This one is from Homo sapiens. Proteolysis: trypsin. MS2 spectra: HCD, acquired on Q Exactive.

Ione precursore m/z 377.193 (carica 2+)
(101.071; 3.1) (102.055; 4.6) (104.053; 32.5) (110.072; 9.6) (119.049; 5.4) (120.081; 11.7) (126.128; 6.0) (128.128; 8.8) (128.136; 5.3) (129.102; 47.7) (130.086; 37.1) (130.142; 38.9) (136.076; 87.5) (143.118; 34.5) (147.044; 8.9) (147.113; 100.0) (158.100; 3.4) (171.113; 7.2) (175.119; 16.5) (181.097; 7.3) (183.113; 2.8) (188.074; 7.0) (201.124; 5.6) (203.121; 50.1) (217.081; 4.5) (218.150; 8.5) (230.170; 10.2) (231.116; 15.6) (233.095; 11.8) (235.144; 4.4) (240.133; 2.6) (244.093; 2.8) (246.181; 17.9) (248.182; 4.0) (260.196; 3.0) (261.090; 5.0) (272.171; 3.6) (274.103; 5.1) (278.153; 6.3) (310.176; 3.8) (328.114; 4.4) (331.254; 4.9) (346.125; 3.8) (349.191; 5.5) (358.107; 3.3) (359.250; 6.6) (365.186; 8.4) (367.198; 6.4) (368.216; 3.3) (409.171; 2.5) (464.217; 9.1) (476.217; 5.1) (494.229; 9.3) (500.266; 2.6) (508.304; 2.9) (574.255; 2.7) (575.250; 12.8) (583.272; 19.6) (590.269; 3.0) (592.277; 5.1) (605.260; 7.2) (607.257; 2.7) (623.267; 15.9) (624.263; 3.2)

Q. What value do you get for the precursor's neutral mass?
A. In daltons, 752.371, from (m/z − 1.00728) × 2.

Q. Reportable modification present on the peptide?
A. Negative.

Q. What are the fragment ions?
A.
147.113	y1 +K
310.176	y2 +Y
367.198	y3 +G
583.272	y5 +SE
171.113	b2 +AV
129.102	y1-H2O
130.086	y1-NH3
240.133	b3-H2O
143.118	a2
274.103	internal SEG
102.055	Imm-E
136.076	Imm-Y

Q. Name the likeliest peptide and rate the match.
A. AVSEGYK
How sure: very likely